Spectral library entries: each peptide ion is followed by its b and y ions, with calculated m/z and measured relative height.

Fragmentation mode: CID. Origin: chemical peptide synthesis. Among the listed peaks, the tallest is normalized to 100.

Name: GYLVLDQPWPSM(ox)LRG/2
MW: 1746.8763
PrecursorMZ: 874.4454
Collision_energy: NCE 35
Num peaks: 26
334.176 8 b3
345.224 2 y3
433.245 10 b4
492.260 2 y4
544.271 5 y9²⁺
546.329 9 b5
579.292 3 y5
601.785 2 y10²⁺
658.327 4 y11²⁺
661.356 10 b6
676.345 81 y6
707.861 11 y12²⁺
764.403 6 y13²⁺
789.414 39 b7
836.929 14 b14²⁺
862.424 5 y7
886.467 1 b8
959.477 100 y8
1072.546 43 b9
1087.535 20 y9
1169.599 2 b10
1202.562 24 y10
1315.646 18 y11
1403.666 2 b12
1414.715 3 y12
1516.750 2 b13

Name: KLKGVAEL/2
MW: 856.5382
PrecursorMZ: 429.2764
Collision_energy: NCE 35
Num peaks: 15
132.102 13 y1
214.155 4 b4²⁺
242.186 12 b2
261.145 7 y2
299.208 7 b6²⁺
332.182 13 y3
363.729 100 b7²⁺
365.229 2 y7²⁺
370.281 15 b3
488.271 9 y5
526.371 39 b5
597.408 41 b6
616.366 37 y6
726.451 50 b7
729.451 59 y7

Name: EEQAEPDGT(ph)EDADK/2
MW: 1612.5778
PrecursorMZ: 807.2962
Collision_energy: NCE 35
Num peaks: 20
333.177 1 y3
387.151 4 b3
448.204 2 y4
458.188 2 b4
514.184 1 y9²⁺
577.246 1 y5
578.706 1 y10²⁺
587.231 25 b5
614.224 1 y11²⁺
678.254 14 y12²⁺
684.284 2 b6
742.775 5 y13²⁺
758.260 30 y6
799.310 1 b7
815.282 1 y7
856.332 1 b8
930.309 6 y8
1027.362 100 y9
1156.404 6 y10
1227.441 8 y11

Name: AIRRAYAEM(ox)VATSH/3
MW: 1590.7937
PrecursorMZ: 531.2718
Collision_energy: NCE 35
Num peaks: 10
156.077 14 y1
243.109 9 y2
344.156 5 y3
466.259 27 b8²⁺
589.311 9 b10²⁺
624.830 14 b11²⁺
661.297 18 y6
675.353 32 b12²⁺
704.344 9 y12²⁺
718.869 100 b13²⁺

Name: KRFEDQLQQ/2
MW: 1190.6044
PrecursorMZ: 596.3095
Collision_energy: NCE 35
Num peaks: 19
275.135 14 y2
285.203 8 b2
338.674 3 b5²⁺
388.219 10 y3
402.704 7 b6²⁺
432.272 7 b3
459.246 17 b7²⁺
516.278 53 y4
523.275 100 b8²⁺
532.262 19 y8²⁺
561.314 32 b4
631.305 3 y5
676.341 85 b5
760.347 2 y6
804.400 25 b6
907.416 7 y7
917.484 69 b7
1045.542 58 b8
1063.517 12 y8

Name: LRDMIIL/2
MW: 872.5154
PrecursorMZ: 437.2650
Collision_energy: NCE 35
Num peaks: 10
132.102 14 y1
245.186 23 y2
315.176 4 b5²⁺
358.270 23 y3
371.718 56 b6²⁺
380.723 4 y6²⁺
516.260 2 b4
629.344 47 b5
742.428 100 b6
760.439 2 y6

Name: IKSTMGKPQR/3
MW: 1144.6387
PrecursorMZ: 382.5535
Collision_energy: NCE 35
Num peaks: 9
200.619 3 y3²⁺
242.186 5 b2
358.697 4 y6²⁺
373.715 1 b7²⁺
400.230 14 y3
409.221 6 y7²⁺
452.737 100 y8²⁺
516.785 17 y9²⁺
585.347 2 y5

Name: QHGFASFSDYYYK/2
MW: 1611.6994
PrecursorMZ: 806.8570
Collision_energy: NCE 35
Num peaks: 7
636.303 60 y4
775.352 60 b7
838.362 40 y6
985.430 40 y7
1072.462 80 y8
1143.499 80 y9
1347.589 100 y11

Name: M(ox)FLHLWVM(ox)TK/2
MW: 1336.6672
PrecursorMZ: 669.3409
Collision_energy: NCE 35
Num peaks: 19
248.160 5 y2
295.111 11 b2
395.196 11 y3
408.195 18 b3
465.747 7 y7²⁺
494.264 100 y4
522.289 14 y8²⁺
545.254 18 b4
595.823 9 y9²⁺
596.288 7 b9²⁺
658.338 20 b5
680.344 25 y5
793.428 23 y6
844.417 23 b6
930.487 39 y7
943.486 16 b7
1043.571 7 y8
1090.521 9 b8
1191.569 7 b9

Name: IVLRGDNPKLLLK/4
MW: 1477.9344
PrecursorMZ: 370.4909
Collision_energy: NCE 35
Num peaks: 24
147.113 7 y1
213.160 19 b2
241.676 3 b4²⁺
260.197 9 y2
270.187 1 b5²⁺
314.199 2 y8³⁺
326.244 1 b3
327.700 39 b6²⁺
331.866 8 b9³⁺
356.260 44 y6²⁺
384.722 14 b7²⁺
385.240 8 y10³⁺
407.256 6 b11³⁺
413.281 100 y7²⁺
422.935 48 y11³⁺
444.950 4 b12³⁺
455.957 40 y12³⁺
486.365 7 y4
497.296 5 b9²⁺
499.306 2 y9²⁺
553.838 7 b10²⁺
577.356 3 y10²⁺
610.380 8 b11²⁺
654.393 7 b6

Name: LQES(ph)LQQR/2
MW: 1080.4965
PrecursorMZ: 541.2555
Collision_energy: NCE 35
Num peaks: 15
175.119 24 y1
242.150 100 b2
272.664 2 y4²⁺
303.178 44 y2
356.163 3 y5²⁺
371.193 47 b3
420.684 12 y6²⁺
431.236 83 y3
484.714 66 y7²⁺
544.320 4 y4
651.275 5 b5
711.319 53 y5
779.333 14 b6
840.361 92 y6
907.392 18 b7

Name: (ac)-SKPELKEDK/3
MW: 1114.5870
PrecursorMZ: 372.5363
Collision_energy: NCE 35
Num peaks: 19
129.576 18 b2²⁺
147.113 9 y1
242.624 3 b4²⁺
258.145 2 b2
260.142 2 y4²⁺
262.140 6 y2
299.166 1 b5²⁺
316.684 100 y5²⁺
355.198 11 b3
363.213 5 b6²⁺
391.182 8 y3
427.735 4 b7²⁺
429.732 23 y7²⁺
484.240 35 b4
485.248 72 b8²⁺
493.779 10 y8²⁺
519.277 3 y4
597.324 4 b5
725.419 1 b6

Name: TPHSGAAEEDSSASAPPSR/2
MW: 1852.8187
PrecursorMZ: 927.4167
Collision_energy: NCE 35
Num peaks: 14
456.257 9 y4
527.294 2 y5
614.326 2 y6
828.366 100 y17²⁺
859.427 6 y9
880.380 1 b9
974.454 1 y10
995.406 1 b10
1103.496 2 y11
1232.539 2 y12
1303.576 1 y13
1398.577 5 b15
1431.635 2 y15
1518.667 2 y16